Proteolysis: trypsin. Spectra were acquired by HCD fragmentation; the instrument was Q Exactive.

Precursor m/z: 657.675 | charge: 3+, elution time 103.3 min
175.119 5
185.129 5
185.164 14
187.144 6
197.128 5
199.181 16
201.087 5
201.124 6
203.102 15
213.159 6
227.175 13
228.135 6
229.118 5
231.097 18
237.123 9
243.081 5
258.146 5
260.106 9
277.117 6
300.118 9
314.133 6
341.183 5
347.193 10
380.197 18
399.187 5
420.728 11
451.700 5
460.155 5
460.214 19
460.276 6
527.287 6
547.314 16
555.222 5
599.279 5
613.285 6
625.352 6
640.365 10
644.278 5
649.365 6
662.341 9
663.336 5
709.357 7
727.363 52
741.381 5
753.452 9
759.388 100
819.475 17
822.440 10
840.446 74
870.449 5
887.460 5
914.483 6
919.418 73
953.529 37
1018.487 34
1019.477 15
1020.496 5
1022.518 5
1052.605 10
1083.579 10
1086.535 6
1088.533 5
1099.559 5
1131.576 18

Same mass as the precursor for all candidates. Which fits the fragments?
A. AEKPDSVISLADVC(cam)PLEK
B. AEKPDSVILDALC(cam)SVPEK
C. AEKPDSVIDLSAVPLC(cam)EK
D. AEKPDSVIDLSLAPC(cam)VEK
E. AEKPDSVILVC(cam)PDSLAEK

AEKPDSVILVC(cam)PDSLAEK, listed as E. Matches among the b and y ions: 5 for A, 7 for B, 5 for C, 5 for D and 16 for E.

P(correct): 99%
Labelled peaks: internal LA at 185.129, internal VI-CO at 185.164, internal IL-CO at 199.181, b2 at 201.087, internal SL at 201.124, internal VI at 213.159, internal IL at 227.175, y2-H2O at 258.146, internal VC(cam) at 260.106, internal PDS at 300.118, internal KPD at 341.183, y3 at 347.193, y7 2+ at 380.197, internal PDSV at 399.187, b8 2+ at 420.728, y8-NH3 2+ at 451.700, y8 2+ at 460.214, y4 at 460.276, y5 at 547.314, internal PDSLAE at 613.285, internal PDSVIL at 625.352, y6 at 662.341, b7-H2O at 709.357, b7 at 727.363, y7-H2O at 741.381, y7 at 759.388, b8-H2O at 822.440, b8 at 840.446, y8 at 919.418, b9 at 953.529, y9 at 1018.487, b10 at 1052.605, y10 at 1131.576